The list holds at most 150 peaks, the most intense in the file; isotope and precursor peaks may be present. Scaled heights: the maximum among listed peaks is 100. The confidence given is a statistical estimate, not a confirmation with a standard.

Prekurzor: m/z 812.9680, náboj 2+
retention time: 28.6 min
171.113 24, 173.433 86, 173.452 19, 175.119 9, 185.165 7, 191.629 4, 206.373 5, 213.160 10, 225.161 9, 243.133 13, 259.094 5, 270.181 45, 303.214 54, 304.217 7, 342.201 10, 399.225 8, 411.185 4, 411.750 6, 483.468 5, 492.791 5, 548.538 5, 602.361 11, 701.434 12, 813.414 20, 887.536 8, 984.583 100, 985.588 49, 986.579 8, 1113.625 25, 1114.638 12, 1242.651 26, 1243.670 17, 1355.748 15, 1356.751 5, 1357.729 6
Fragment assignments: 175.119 y1, 303.214 y2, 602.361 y5, 701.434 y6, 887.536 y8, 984.583 y9, 492.791 y9^2, 1113.625 y10, 1355.748 y12, 171.113 b2, 270.181 b3, 185.165 int IV-28, 213.160 int IV, 243.133 int LE, 259.094 int EE, 342.201 int VLE, 399.225 int VAID, 304.217 y2 13C, 985.588 y9 13C, 1356.751 y12 13C
Possible identities: {"GIVLEEPSVVAIDKR": 0.99}
Modifications: none | Elemental formula: C72H125N19O23 | Mass error: +1.2 ppm | Intensity explained: 65% | Bond coverage: 9 of 14 | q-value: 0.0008 | Taxon: Clostridioides difficile | Neutral mass: 1623.921 Da | Residues whose order the peaks leave open: G1-I2, L4-E5, S8-V9, A11-D13

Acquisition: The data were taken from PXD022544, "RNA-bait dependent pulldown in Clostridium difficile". Sample species: Clostridioides difficile 630. Sample details: strain: 630; material: cell lysate; extract: RNA-bait pull-down eluate (streptavidin beads). Protease used: trypsin. MS/MS on Orbitrap Fusion, fragmentation by HCD.